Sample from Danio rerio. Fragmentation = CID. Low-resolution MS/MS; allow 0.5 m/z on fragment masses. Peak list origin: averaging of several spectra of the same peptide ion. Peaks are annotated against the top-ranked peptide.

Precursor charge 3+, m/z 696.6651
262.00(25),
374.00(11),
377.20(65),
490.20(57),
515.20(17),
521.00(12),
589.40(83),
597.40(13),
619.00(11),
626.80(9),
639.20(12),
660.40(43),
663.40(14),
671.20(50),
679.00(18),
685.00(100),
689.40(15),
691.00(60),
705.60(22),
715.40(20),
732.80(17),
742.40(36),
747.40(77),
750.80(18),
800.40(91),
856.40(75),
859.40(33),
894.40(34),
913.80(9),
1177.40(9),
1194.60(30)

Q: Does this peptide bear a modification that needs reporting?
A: No modification to report.

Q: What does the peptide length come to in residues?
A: 19 amino acid residues.

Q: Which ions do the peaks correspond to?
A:
* 262.00 = y2
* 377.20 = y3
* 490.20 = y4
* 515.20 = b10-H2O++
* 589.40 = y5
* 597.40 = b6
* 660.40 = y6
* 671.20 = b12++
* 691.00 = parent-H2O+++
* 747.40 = y7
* 750.80 = b14++
* 856.40 = b16++
* 859.40 = b8
* 894.40 = y8
* 913.80 = b17++
* 1194.60 = b11

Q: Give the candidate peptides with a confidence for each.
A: VGDPVEDFSTFFSAVIDDK - high, 99%

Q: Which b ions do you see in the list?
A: b6, b8, b11, b12, b14, b16 and b17.

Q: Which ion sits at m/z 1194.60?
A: For m/z 1194.60, the assignment is b11: the first 11 residues (VGDPVEDFSTF), charge 1+.